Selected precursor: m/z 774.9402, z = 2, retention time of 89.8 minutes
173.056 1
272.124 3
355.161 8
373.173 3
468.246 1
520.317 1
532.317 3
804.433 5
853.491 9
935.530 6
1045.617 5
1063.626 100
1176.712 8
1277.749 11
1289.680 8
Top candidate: [Carbamyl]-EVTLPLPRPQDLK (0.85)
Modifications: carbamylation on the N-terminus | Theoretical neutral mass: 1547.8671 Da | Share of listed intensity explained: 93% | Bonds covered: 6 of 12 | Source protein: Collagen alpha-1(XII) chain (COL12A1, Q99715) | Protein positions: 1561-1573 | Protein's organism: Homo sapiens | Measured neutral mass: 1547.866 Da | Residues the ladder does not order: P5-L6, P7-D11, L12-K13
Annotation:
853.491  y7
1063.626  y9
532.317  y9++
1176.712  y10
1277.749  y11
173.056  b1
272.124  b2
373.173  b3
1289.680  b11
1045.617  y9-H2O
355.161  b3-H2O
468.246  b4-H2O

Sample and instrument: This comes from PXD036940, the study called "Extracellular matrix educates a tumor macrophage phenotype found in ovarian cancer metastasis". Derived from Homo sapiens. Sample conditions: clinical group: ovarian cancer metastasis; extract: ECM enrichment, urea solubilization, trypsin digest. Digest: trypsin. Spectra were acquired on Q Exactive.